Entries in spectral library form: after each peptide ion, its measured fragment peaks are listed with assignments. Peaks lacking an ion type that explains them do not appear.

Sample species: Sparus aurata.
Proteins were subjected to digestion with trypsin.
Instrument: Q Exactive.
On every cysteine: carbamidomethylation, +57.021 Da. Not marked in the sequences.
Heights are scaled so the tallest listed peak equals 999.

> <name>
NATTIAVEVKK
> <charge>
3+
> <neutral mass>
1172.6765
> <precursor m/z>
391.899
Peak m/z  RelativeIntensity  annotation
84.045  187  immonium E-H2O
84.081  386  immonium K-NH3
86.097  999  immonium L/I
87.055  188  a1+
102.055  186  immonium E
129.102  504  y1-H2O+
130.086  174  y1-NH3+
147.112  220  y1+
158.092  150  a2+
275.206  78  y2+
300.154  49  int. AVE
374.273  52  y3+
485.306  47  y4-H2O+
503.317  96  y4+
602.385  69  y5+
673.419  127  y6+
$$$$
Match confidence: 0.99